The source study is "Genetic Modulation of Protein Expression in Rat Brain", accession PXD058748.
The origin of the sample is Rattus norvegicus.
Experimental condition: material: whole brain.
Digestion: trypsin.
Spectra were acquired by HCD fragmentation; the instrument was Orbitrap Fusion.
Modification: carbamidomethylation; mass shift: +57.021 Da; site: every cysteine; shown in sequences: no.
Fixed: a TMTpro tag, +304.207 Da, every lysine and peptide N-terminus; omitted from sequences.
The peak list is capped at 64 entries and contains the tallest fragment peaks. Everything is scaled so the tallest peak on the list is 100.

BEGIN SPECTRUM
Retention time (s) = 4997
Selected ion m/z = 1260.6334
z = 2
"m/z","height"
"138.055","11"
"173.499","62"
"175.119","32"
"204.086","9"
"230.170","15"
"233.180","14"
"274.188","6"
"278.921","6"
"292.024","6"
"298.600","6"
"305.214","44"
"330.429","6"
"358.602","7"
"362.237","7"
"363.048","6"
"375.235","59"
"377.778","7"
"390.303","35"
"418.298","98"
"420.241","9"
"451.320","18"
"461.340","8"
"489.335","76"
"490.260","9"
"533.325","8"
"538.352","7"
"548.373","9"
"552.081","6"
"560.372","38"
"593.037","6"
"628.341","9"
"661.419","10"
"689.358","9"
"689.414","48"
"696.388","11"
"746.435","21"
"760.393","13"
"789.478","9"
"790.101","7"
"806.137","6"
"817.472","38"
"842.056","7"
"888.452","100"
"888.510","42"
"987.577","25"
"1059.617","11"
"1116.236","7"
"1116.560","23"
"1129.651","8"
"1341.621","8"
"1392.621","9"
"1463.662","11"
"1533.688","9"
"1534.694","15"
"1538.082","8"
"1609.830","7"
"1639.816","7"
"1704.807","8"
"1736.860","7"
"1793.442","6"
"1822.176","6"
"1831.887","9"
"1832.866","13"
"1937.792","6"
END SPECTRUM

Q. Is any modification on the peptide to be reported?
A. No, none to report.

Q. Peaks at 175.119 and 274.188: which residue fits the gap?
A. They sit 99.069 apart, and that matches valine (V) (residue mass 99.068).

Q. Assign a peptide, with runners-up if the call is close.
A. LAAEGAAVAACDLDGAAAQDTVR - firm

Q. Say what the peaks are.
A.
y1: 175.119
y2: 274.188
whole tag: 305.214
y3: 375.235
a1: 390.303
b1: 418.298
a2: 461.340
b2: 489.335
y4: 490.260
b3: 560.372
a4: 661.419
y6: 689.358
b4: 689.414
b5: 746.435
y7: 760.393
a6: 789.478
b6: 817.472
y9: 888.452
b7: 888.510
b8: 987.577
y11: 1116.560
b10: 1129.651
y15: 1533.688
y15 M+1: 1534.694

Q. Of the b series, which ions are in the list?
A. b1, b2, b3, b4, b5, b6, b7, b8 and b10.

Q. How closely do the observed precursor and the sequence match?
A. Expected m/z 1260.6378; deviation -3.5 ppm.